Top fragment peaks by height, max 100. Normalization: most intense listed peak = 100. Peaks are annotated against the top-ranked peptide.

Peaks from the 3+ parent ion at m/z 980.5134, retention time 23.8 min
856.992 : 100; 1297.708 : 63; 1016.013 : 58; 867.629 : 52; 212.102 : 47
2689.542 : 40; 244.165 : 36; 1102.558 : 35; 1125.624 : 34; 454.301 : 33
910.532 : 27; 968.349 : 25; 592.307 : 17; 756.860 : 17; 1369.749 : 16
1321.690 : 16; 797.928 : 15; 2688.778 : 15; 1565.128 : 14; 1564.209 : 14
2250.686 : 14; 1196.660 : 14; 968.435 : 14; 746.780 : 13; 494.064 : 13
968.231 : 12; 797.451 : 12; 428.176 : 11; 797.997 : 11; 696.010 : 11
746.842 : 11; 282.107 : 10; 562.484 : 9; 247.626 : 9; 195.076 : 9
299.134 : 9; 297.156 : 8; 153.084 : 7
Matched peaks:
244.165 → y2 +PK
454.301 → y4 +PI
797.451 → y7 +QTN
910.532 → y8 +L
1125.624 → y10 +SQ
1196.660 → y11 +A
1297.708 → y12 +T
212.102 → b2 +NP
299.134 → b3 +S
1102.558 → b11
195.076 → b2-NH3
282.107 → b3-NH3
756.860 → b15-NH3(2+)
297.156 → int PAQ
428.176 → int PDQS
Peptide: NPSPNPAKPAQPDQSITASQLQTNPIPK
Confidence in the match: 90%
Other contenders: none found
Mods: none
Calculated mass: 2938.5148 Da
Mass error: +1.2 ppm
Source protein: Protein of centriole 5 (SS50377_14100, V6LQX6)
Location: 54-81
Precursor neutral mass: 2938.518 Da

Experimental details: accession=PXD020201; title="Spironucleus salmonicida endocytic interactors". The material is from Spironucleus salmonicida. The sample was digested using trypsin. These spectra were measured on Orbitrap Fusion Lumos.